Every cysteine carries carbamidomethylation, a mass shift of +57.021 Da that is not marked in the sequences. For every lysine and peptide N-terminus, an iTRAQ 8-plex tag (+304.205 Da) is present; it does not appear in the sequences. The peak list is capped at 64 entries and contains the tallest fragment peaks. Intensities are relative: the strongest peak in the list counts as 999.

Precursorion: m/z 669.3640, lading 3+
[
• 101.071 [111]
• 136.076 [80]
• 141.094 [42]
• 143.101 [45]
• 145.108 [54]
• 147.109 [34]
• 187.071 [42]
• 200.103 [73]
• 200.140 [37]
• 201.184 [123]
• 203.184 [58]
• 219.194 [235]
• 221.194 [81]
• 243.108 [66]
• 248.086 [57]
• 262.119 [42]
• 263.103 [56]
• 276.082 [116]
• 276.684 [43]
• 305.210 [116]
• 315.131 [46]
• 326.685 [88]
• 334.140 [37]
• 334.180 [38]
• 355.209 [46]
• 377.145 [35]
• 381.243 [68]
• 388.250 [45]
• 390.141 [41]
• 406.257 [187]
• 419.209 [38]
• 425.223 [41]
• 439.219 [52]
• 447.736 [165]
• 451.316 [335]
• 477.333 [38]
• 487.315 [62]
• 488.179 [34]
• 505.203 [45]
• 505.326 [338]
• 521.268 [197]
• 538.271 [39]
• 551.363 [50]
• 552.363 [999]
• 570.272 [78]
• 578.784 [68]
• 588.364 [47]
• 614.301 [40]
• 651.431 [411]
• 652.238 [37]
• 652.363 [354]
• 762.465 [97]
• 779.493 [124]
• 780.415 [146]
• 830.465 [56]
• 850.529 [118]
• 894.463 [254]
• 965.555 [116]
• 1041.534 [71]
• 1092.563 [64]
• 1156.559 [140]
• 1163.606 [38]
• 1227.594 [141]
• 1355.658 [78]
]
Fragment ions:
101.071: imm. Q
187.071: int. DA
200.103: int. AQ
243.108: int. QN
262.119: int. NF
263.103: int. FD
276.684: y2^2
305.210: intact tag
315.131: int. DAQ
334.140: int. FDA
377.145: int. NFD
381.243: y4-H2O^2
390.141: int. M[+15.9949]QN
406.257: b1
451.316: y1
477.333: a2
487.315: b2-H2O
505.203: int. QNFD
505.326: b2
552.363: y2
588.364: b3-CH4SO
651.431: y3
652.363: b3
762.465: y4-NH3
779.493: y4
780.415: b4
830.465: b5-CH4SO
850.529: y5
894.463: b5
965.555: y6
1041.534: b6
1092.563: b7-CH4SO
1156.559: b7
1227.594: b8
1355.658: b9
Ranked matches:
  TVM[+15.9949]QNFDAQVTK (0.99)
Calculated mass: 2005.0764 Da; Precursor error: -3.1 ppm; Backbone bonds with an ion: 11 of 11; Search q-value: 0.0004; Neutral mass: 2005.070 Da

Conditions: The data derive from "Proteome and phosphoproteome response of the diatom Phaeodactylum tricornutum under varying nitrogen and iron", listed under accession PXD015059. Origin (species): Phaeodactylum tricornutum. Protein digestion was performed with trypsin. Acquisition was done on LTQ Orbitrap Velos.